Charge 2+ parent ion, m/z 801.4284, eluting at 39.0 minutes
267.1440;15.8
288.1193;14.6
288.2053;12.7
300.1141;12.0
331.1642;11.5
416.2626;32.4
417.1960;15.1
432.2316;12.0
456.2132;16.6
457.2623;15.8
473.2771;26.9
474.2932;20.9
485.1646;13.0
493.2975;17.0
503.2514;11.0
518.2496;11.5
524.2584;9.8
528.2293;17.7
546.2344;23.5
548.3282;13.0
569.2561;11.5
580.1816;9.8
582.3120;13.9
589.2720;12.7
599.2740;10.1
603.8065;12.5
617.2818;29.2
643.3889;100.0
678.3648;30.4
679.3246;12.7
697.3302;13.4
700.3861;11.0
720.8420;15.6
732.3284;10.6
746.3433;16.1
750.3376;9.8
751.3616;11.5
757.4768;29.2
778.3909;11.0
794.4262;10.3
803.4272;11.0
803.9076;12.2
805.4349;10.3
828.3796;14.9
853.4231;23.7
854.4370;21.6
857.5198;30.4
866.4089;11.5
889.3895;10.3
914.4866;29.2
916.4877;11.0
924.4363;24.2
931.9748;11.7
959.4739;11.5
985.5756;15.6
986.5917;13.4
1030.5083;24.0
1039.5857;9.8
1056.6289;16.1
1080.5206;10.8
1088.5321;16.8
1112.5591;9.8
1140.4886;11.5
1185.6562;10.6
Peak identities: y6 at 643.39; y3 at 416.26; y13-18^2 at 678.36; y8 at 857.52; b6 at 617.28; y4 at 473.28; b10 at 1030.51; b5 at 546.23; b5-18 at 528.23; y9^2 at 493.30; y10 at 1056.63; y9 at 985.58; b4 at 417.20; b8-18 at 828.38; int SEA at 288.12; y2 at 288.21; a5 at 518.25; b9 at 959.47; y11 at 1185.66; b6-18 at 599.27; y10-17 at 1039.59; b11-17 at 1112.56
Call: DITSEAQTIAVGQLR
Estimated confidence: very high
Precursor mass error: +0.1 ppm
Intensity explained: 45%
Precursor neutral mass: 1600.842 Da
Stretches of unproven order: D1-S4, T8-I9, L14-R15

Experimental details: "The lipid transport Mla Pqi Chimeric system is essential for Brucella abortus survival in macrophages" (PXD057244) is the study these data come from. organism=Brucella abortus. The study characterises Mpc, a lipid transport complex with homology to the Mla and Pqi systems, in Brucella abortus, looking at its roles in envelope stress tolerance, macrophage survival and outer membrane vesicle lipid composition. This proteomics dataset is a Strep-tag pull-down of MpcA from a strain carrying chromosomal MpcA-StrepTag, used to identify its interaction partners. Recorded for this sample: material: cell lysate; extract: Strep-tag affinity pull-down of MpcA (MagStrep XT beads). Protease for the digest: trypsin. For these measurements the instrument was timsTOF Pro.